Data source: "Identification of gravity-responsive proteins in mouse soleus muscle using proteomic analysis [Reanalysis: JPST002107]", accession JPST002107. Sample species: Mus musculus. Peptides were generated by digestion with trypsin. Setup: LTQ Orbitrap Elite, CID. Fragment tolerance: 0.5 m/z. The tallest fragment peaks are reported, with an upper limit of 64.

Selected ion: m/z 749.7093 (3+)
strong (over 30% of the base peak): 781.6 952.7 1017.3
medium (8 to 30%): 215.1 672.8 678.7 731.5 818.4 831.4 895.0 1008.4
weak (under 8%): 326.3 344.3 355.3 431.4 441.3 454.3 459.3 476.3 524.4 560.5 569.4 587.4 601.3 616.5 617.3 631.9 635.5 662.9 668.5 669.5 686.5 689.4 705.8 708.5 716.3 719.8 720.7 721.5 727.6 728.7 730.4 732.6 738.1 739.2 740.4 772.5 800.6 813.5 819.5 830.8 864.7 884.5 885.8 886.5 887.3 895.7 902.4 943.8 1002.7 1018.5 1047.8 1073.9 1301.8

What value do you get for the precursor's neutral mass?
It is 2246.106 Da, since (m/z − 1.00728) × 3 gives that value.

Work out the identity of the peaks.
431.4: y3; 560.5: y4; 689.4: y5; 818.4: y6; 1047.8: y8; 524.4: y8(2+); 738.1: y11(2+); 781.6: y12(2+); 831.4: y13(2+); 895.0: y14(2+); 952.7: y15(2+); 1017.3: y16(2+); 678.7: y16(3+); 215.1: b2; 344.3: b3; 459.3: b4; 587.4: b5; 686.5: b6; 902.4: b8; 1301.8: b11; 1008.4: y16-H2O(2+); 569.4: b5-H2O; 668.5: b6-H2O; 669.5: b6-H2O+i; 819.5: y6+i

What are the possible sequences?
#1 TLEDQVSELK(+57.02)TKEEEQQR (0.85)

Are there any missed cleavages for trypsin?
1 missed: after K12.